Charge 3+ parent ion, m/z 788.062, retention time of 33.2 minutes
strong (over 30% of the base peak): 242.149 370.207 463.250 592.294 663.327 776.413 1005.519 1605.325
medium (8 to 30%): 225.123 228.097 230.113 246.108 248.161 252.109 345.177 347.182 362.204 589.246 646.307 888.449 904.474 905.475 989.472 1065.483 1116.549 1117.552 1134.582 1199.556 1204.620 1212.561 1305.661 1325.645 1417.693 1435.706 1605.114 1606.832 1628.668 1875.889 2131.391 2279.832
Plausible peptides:
#1 IQQVDTDKETAQTQLAETNTK (almost certain, 99%)
Modified residues: none
Formula: C97H164N28O40
Theoretical neutral mass: 2361.1660 Da
Matched intensity: 73%
Bonds covered: 12 of 20
Neutral mass: 2361.164 Da
Labelled peaks:
b2-17: 225.12
QT internal: 230.11
b2: 242.15
y2: 248.16
y3-17: 345.18
y3: 362.20
b3: 370.21
y4: 463.25
y5: 592.29
y6-17: 646.31
y6: 663.33
y7: 776.41
y8: 904.47
y9: 1005.52
y10-17: 1116.55
y10-17 M+1: 1117.55
y11: 1204.62
b11-17: 1212.56
y12: 1305.66
y13-17: 1417.69
y17-18: 1875.89

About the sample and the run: Species of origin: Schistosoma mansoni. For digestion, trypsin was used. Note that the instrument was Q Exactive HF.